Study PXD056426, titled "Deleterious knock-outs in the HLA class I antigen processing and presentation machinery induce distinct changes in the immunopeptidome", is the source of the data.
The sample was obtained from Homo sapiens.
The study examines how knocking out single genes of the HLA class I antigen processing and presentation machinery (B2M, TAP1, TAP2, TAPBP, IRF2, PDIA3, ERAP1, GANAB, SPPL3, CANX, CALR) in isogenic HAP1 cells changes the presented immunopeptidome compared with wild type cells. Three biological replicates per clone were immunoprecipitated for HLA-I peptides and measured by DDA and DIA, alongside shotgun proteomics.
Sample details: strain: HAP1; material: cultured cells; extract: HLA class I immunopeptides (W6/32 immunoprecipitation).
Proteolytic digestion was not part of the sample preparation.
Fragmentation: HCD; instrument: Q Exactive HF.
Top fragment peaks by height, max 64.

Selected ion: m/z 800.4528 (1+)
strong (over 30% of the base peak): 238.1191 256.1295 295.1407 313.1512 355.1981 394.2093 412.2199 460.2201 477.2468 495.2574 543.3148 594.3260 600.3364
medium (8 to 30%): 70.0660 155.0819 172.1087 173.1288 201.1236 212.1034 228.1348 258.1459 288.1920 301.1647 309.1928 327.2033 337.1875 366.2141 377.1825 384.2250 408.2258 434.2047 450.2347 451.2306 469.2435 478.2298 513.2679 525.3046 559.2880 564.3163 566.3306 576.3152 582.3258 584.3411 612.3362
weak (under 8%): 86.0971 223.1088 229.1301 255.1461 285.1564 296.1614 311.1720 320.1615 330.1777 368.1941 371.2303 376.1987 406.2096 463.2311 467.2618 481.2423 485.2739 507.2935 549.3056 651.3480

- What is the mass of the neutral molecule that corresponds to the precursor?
  It comes to 799.446 Da, via (m/z − 1.00728) × 1.

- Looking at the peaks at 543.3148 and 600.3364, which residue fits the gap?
  The residue mass of glycine (G) is 57.0215, which matches the gap of 57.0216.

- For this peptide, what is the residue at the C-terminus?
  The residue is leucine or isoleucine (L/I).

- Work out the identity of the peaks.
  {"394.21": "b5-H2O", "543.31": "y6", "412.22": "b5", "600.34": "y7", "238.12": "internal-PGT-H2O", "594.33": "b7-H2O", "495.26": "b6-H2O", "313.15": "internal-GPGT", "355.20": "b4", "256.13": "internal-PGT", "337.19": "b4-H2O", "384.23": "a5", "513.27": "b6", "525.30": "y6-H2O", "212.10": "internal-GPG", "327.20": "a4", "201.12": "b2", "582.33": "y7-H2O", "612.34": "b7", "155.08": "internal-GP", "584.34": "a7", "258.15": "b3", "70.07": "imm. P", "288.19": "y3", "173.13": "a2", "485.27": "a6", "651.35": "b8-H2O", "86.10": "imm. L/I", "371.23": "y4-H2O"}

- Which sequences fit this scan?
  - SLGPGTVGI	0.99